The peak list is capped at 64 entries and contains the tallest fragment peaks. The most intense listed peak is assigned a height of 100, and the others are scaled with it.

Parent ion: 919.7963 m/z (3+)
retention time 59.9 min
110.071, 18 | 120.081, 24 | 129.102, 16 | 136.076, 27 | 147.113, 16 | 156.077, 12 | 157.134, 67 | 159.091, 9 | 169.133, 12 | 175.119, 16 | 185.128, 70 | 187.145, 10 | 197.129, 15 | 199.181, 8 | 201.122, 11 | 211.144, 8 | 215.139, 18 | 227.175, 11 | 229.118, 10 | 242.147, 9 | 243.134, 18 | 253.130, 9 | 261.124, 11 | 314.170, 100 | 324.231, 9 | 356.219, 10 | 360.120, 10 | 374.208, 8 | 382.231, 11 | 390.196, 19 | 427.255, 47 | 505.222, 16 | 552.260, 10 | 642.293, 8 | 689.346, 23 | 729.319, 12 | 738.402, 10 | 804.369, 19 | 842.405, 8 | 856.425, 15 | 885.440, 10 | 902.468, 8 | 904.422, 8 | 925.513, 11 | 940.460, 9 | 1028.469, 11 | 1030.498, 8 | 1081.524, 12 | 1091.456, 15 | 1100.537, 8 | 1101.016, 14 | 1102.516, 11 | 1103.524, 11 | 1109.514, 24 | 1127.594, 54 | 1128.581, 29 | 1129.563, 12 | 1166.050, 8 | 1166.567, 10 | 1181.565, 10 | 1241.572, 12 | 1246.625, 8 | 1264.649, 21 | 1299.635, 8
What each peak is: 147.113 [y1], 390.196 [y3], 505.222 [y4], 689.346 [y6], 804.369 [y7], 1127.594 [y10], 1264.649 [y11], 856.425 [y15^2+], 1030.498 [y18^2+], 1109.514 [y20^2+], 1166.050 [y21^2+], 185.128 [b2], 314.170 [b3], 427.255 [b4], 1103.524 [b11], 129.102 [y1-H2O], 1246.625 [y11-H2O], 940.460 [y17-NH3^2+], 1100.537 [y20-H2O^2+], 1101.016 [y20-NH3^2+], 157.134 [a2], 199.181 [int LL-CO], 201.122 [int ID-CO], 211.144 [int PL], 215.139 [int IE-CO], 227.175 [int LL], 229.118 [int ID], 243.134 [int IE], 356.219 [int IEL], 110.071 [imm. H], 136.076 [imm. Y]
Call: AIELLGTM(diox)QGGYNIHPLIDALDNEK (prob. 85%); or something unlisted (prob. 15%)
Modified residues: dioxidation on M8
Molecular formula: C120H193N31O41S
Monoisotopic mass: 2756.3691 Da
Share of listed intensity explained: 65%
Bond coverage: 14 of 24
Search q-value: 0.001
Measured neutral mass: 2756.367 Da
Residues the ladder does not order: A1-I2, G6-T7, M8-G10, Y12-I14, P16-I18, A20-L21, N23-E24

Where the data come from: Cleavage enzyme: trypsin. Acquisition: HCD on Q Exactive.